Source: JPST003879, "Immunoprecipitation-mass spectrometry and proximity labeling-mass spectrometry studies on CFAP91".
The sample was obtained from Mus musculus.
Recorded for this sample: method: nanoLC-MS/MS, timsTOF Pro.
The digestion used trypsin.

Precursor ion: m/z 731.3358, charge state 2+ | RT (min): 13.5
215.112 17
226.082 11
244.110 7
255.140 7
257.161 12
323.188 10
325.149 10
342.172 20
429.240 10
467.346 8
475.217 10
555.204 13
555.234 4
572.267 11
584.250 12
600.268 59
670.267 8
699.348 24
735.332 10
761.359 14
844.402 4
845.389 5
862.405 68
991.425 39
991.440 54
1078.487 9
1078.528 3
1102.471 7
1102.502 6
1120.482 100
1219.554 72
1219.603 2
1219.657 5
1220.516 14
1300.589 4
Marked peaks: 699.348 -> y5; 991.440 -> y7; 1120.482 -> y8; 1219.554 -> y9; 342.172 -> b3; 600.268 -> b5; 862.405 -> b7; 844.402 -> y6-H2O; 845.389 -> y6-NH3; 1102.471 -> y8-H2O; 226.082 -> b2-NH3; 325.149 -> b3-NH3; 215.112 -> a2; 572.267 -> a5
Top candidate: [Carbamidomethyl]-NAVEEYVYDFR
Estimated confidence: low, 60%
Runners-up: something unlisted, low, 40%